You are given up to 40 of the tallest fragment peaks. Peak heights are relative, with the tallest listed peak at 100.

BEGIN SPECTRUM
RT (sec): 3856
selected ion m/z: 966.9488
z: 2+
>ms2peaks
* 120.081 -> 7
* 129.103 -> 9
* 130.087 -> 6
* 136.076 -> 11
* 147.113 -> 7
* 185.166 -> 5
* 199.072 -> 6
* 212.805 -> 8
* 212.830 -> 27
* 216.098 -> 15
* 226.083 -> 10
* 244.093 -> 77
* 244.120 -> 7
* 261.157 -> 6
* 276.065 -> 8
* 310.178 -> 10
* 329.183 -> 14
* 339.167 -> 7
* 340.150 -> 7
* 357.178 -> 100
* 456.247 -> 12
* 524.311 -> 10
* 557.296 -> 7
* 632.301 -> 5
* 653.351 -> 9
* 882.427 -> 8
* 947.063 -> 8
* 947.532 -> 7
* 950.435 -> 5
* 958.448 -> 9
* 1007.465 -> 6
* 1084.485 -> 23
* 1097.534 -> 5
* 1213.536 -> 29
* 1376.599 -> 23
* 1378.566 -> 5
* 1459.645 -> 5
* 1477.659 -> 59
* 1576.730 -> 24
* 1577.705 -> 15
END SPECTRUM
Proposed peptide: NELVTYEW(+15.99)NDETLYK
Chance of being right: 90%
PTMs: oxidation on W8 | Chemical formula: C87H125N19O31 | Calculated monoisotopic mass: 1931.8789 Da | Mass error: +2.2 ppm | Explained intensity: 79% | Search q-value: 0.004 | Source protein: Chitinase, acidic.3 isoform X1 (chia.3, A0AC58GPZ0) | Organism: Danio rerio | Precursor neutral mass: 1931.883 Da
Matched peaks: 147.113 y1 | 310.178 y2 | 524.311 y4 | 653.351 y5 | 882.427 y7 | 1084.485 y8 | 1213.536 y9 | 1376.599 y10 | 1477.659 y11 | 1576.730 y12 | 244.093 b2 | 357.178 b3 | 456.247 b4 | 557.296 b5 | 129.103 y1-H2O | 130.087 y1-NH3 | 1459.645 y11-H2O | 226.083 b2-H2O | 339.167 b3-H2O | 340.150 b3-NH3 | 216.098 a2 | 329.183 a3 | 958.448 p-NH3^2+ | 136.076 Y immonium

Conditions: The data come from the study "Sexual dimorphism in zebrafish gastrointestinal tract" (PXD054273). The sample derives from Danio rerio. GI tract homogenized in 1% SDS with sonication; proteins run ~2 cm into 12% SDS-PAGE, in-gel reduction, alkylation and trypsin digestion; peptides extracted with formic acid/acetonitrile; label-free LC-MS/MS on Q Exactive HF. Sample conditions: material: gastrointestinal tract. The protein sample was treated with trypsin for digestion. Mass spectrometer: Q Exactive HF. Fragmentation method: HCD.